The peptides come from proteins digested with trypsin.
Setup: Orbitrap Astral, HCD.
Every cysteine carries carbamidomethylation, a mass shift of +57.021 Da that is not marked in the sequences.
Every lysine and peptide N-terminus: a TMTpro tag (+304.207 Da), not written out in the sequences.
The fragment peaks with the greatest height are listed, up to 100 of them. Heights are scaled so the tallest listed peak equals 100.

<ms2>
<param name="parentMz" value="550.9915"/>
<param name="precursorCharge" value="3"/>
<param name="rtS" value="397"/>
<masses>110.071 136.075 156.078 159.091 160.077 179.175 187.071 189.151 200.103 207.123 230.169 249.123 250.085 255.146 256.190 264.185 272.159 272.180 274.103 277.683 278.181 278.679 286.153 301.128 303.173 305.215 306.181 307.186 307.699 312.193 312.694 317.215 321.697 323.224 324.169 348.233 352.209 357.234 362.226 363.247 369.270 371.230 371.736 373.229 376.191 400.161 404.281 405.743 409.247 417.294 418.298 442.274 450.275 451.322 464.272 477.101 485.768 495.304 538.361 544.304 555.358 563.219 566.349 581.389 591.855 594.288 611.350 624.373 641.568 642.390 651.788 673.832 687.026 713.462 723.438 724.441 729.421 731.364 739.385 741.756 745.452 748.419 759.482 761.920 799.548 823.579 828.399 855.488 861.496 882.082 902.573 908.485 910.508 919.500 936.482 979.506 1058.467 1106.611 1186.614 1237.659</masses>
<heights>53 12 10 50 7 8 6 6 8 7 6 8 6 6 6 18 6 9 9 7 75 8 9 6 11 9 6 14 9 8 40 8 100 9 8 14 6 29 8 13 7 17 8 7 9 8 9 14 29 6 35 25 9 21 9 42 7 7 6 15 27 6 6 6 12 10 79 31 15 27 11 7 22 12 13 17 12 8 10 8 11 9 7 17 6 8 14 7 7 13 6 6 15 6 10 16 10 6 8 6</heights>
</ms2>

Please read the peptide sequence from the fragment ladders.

Precursor m/z = 550.9915, charge = 3+, neutral mass = 1649.953 Da.

y ions: C-terminus first, starting mass water plus a proton (19.018):
y1 451.322: +432.304 = K(+304.21)
y2 611.350: +160.028 = C(+57.02)
y3 724.441: +113.091 = L/I
y4 910.508: +186.067 = W
Last y -> MH+ (whole peptide): 740.45 = a stretch of undetermined residues

b ladder from the N-terminus, baseline proton = 1.007:
b1 418.298: +417.291 = L/I with the terminal +304.21
b2 555.358: +137.060 = H
b3 642.390: +87.032 = S

Between the cleavages of b 642.390 and y 910.508, by the precursor mass: 99.07 = V

Peptide: LHSVWLCK | calculated mass: 1649.957 Da. Telling L from I takes more than these masses.

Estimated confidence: 0.99
Peaks accounted for: 451.322 -> y1 | 611.350 -> y2 | 306.181 -> y2^2 | 724.441 -> y3 | 910.508 -> y4 | 418.298 -> b1 | 555.358 -> b2 | 278.181 -> b2^2 | 642.390 -> b3 | 321.697 -> b3^2 | 371.230 -> b4^2 | 464.272 -> b5^2 | 624.373 -> b3-H2O | 312.694 -> b3-H2O^2 | 723.438 -> b4-H2O | 362.226 -> b4-H2O^2 | 286.153 -> internal VW | 324.169 -> internal HSV | 110.071 -> Imm-H | 159.091 -> Imm-W | 305.215 -> tag ion